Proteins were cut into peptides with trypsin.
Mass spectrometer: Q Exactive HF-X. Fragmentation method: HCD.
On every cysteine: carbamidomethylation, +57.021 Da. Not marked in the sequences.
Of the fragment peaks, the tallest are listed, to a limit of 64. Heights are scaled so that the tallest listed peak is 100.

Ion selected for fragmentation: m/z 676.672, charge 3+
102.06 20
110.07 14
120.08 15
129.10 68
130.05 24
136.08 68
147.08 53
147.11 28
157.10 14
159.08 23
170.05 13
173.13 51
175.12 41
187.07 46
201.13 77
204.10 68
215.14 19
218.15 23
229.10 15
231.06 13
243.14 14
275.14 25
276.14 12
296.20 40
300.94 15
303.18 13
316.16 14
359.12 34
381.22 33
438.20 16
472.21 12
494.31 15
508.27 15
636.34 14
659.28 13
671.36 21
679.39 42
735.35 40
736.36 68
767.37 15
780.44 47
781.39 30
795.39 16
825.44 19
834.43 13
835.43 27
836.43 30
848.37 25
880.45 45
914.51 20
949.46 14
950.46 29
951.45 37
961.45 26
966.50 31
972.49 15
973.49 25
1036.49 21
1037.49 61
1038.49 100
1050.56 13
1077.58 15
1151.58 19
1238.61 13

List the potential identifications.
GVYFHDELTGETGQIYAK
Conf.: very strong, 99%
Also possible: none found

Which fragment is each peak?
102.06 imm E
110.07 imm H
120.08 imm F
129.10 a2
136.08 imm Y
147.11 y1
157.10 b2
201.13 y2-NH3
218.15 y2
381.22 y3
494.31 y4
679.39 y6
780.44 y7
781.39 y14++
848.37 b7
961.45 b8
966.50 y9
Likely interfering peptide: LSISDVGDM[+15.9949]IQR (2+), giving y1 175.12, y2 303.18, y6 735.35, y7 834.43, y8 949.46, y9 1036.49